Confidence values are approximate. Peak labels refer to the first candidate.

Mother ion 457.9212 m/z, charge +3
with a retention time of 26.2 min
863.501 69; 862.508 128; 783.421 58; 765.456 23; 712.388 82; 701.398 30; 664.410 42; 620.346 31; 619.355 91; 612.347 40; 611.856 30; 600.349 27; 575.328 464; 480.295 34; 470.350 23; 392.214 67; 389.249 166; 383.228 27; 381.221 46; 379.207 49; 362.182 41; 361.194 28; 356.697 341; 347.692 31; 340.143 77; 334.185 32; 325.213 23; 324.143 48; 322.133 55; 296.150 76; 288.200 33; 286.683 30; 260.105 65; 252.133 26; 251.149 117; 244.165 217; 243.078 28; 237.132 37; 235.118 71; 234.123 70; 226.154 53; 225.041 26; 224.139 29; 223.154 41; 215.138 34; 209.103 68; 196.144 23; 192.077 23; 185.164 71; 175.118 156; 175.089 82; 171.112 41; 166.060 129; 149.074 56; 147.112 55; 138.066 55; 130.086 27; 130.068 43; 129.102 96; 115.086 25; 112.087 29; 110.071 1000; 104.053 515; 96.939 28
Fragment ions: imm(M) (104.053), imm(H) (110.071), y1-H2O (129.102), y1-NH3 (130.086), y1 (147.112), internal IH-CO (223.154), y2-H2O (226.154), internal HP (235.118), internal VH (237.132), b2-NH3 (243.078), y2 (244.165), internal IH (251.149), b2 (260.105), internal VHP (334.185), internal QIH (379.207), y3 (381.221), y7++ (383.228), y4 (480.295), y11-H2O++ (611.856), y11-NH3++ (612.347), internal PTAIVH (619.355), y6 (664.410), y7 (765.456), y8 (862.508)
Possible sequences: {"MQIHPTAIVHPK": 0.99}
Formula: C62H102N18O15S; Calculated monoisotopic mass: 1370.7493 Da; Mass error: -5.5 ppm; Share of listed intensity explained: 50%; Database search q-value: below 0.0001; Protein: Acyl-[acyl-carrier-protein]--UDP-N-acetylglucosamine O-acyltransferase (lpxA, A0A0K2GG54); Protein positions: 1-12; Measured neutral mass: 1370.742 Da; Order taken from the database: M1-Q2, I3-H4, A7-I8
Another precursor seems to contribute: MAHWTIR, charge 2, m/z 457.73; its peaks: y1 (175.118), y2 (288.200), b3 (340.143), y3 (389.249), y4 (575.328), y5 (712.388), y6 (783.421)

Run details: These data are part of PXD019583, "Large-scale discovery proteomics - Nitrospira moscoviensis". Species sampled: Nitrospira moscoviensis. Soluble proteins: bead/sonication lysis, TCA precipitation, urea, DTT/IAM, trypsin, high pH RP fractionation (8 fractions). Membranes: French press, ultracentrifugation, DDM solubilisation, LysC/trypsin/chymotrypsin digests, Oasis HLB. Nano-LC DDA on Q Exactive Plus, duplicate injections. Conditions of this sample: run type: fraction series; strain: M-1; genome: NZ_CP011801.1; material: cells; medium: NOB mineral salts medium with nitrite; setting: membrane bioreactor, steady state; extract: soluble protein fraction, high pH reversed-phase fractionated; fraction: high pH fraction 6. The digest was prepared with trypsin.